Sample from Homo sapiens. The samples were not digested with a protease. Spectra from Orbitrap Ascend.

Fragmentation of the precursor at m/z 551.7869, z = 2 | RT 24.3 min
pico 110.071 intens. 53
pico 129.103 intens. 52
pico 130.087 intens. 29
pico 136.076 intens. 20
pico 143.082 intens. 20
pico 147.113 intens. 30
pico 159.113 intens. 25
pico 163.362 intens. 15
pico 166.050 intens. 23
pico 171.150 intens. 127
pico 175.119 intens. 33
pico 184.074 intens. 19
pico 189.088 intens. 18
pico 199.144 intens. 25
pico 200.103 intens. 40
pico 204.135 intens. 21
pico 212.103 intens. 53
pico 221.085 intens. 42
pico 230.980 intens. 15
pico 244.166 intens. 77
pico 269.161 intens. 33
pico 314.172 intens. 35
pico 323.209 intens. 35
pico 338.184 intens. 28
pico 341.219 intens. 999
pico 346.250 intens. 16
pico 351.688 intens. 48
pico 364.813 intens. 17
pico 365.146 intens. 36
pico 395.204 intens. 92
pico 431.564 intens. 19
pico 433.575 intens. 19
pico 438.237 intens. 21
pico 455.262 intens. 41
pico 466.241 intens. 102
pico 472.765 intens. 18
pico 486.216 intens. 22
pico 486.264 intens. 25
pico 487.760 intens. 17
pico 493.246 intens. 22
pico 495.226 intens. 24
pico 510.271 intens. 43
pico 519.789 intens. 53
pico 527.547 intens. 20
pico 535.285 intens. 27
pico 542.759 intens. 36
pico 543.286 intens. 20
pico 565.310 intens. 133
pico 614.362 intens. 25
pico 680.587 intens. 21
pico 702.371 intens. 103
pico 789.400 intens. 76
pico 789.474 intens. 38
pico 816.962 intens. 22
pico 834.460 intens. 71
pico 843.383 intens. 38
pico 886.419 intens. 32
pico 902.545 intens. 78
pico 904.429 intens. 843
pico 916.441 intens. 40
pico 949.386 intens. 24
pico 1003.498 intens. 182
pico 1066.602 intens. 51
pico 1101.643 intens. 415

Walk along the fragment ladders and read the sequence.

Precursor at m/z 551.7869 and 2+, hence neutral mass 1101.559 Da.

y fragments, read from the C-terminus, starting with one water and one proton (19.018):
y1 175.119: +156.101 = R
y2 338.184: +163.065 = Y
y3 466.241: +128.057 = Q
y4 565.310: +99.069 = V
y5 702.371: +137.061 = H
y6 789.400: +87.029 = S
y7 904.429: +115.029 = D
y8 1003.498: +99.069 = V
Interval from the last y ion to the full peptide (MH+): 99.07 = V

b fragments, read from the N-terminus, starting with one proton (1.007):
b2 199.144: +198.137 = maybe V + V
b3 314.172: +115.028 = D

Record: peptide VVDSHVQYR, matched; mass 1101.557 Da, calculated.

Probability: 0.99
Fragment assignments: 110.07 = imm. H | 136.08 = imm. Y | 171.15 = a2 | 175.12 = y1 | 199.14 = b2 | 314.17 = b3 | 338.18 = y2 | 351.69 = y5^2 | 395.20 = y6^2 | 466.24 = y3 | 493.25 = y8-18^2 | 565.31 = y4 | 702.37 = y5 | 789.40 = y6 | 886.42 = y7-18 | 904.43 = y7 | 1003.50 = y8